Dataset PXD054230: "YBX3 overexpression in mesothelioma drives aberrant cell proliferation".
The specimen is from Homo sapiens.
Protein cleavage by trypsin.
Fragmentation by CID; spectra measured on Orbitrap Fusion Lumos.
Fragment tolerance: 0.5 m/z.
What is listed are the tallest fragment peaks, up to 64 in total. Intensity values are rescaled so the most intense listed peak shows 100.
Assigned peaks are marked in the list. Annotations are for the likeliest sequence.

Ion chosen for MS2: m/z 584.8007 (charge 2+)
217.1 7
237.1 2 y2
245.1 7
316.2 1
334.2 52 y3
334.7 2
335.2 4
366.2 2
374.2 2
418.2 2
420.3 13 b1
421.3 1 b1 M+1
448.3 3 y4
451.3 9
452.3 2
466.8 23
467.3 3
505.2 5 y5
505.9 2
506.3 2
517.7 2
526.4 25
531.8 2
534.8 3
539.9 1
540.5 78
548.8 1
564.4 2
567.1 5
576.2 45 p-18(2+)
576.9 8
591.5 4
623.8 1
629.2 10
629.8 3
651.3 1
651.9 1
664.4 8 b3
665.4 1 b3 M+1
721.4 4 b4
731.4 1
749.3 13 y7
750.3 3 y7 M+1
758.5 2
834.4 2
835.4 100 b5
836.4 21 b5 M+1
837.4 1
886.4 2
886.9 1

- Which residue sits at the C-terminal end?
  Alanine, i.e. A.

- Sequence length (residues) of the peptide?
  Its length is 8 residues.

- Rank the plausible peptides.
  [TMTpro]-DPFGNPFA
How sure: almost certain, 99%

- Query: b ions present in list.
  b1, b3, b4 and b5.

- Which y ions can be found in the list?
  y2, y3, y4, y5 and y7.

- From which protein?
  Disabled homolog 2 (DAB2, P98082), residues 763 to 770.